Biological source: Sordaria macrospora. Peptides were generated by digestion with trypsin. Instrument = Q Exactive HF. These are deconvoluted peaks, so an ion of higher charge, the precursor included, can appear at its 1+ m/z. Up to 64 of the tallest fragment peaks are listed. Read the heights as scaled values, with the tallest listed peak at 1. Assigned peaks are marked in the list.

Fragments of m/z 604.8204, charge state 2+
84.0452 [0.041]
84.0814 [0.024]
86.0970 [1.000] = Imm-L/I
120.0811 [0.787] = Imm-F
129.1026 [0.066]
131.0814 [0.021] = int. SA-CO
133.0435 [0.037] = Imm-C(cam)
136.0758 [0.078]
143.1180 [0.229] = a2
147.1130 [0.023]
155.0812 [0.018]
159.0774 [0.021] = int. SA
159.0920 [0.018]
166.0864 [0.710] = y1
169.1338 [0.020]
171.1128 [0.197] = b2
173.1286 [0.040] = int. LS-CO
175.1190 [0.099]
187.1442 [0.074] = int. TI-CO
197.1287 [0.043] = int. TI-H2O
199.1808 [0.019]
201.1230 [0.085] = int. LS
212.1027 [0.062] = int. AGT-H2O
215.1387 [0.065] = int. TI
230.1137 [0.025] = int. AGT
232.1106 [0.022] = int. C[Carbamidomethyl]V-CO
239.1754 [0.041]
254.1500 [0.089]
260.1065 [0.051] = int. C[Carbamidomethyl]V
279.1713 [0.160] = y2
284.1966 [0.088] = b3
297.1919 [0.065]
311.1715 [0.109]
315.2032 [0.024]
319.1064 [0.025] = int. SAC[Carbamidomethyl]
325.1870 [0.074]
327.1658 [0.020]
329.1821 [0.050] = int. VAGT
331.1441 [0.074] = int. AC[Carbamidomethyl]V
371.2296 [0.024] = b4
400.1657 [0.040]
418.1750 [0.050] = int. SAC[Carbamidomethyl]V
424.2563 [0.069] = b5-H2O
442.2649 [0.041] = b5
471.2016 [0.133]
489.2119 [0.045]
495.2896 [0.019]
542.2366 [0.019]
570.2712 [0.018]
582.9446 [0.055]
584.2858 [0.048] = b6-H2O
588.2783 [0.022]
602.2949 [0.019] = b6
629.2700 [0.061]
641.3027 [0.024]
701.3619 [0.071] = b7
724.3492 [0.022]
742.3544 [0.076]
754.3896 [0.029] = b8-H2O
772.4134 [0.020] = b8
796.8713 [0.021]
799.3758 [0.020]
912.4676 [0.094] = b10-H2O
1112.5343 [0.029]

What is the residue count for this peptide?
12 residues.

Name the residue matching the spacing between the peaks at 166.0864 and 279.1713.
Delta = 113.0849; match: leucine or isoleucine (L/I) (residue mass 113.0841).

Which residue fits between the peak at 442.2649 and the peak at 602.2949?
A difference of 160.0300 is observed; it matches cysteine (C) with carbamidomethylation, residue mass 160.0306.

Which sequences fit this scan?
GLLSAC[Carbamidomethyl]VAGTIF
How sure: 0.99
Close rivals: none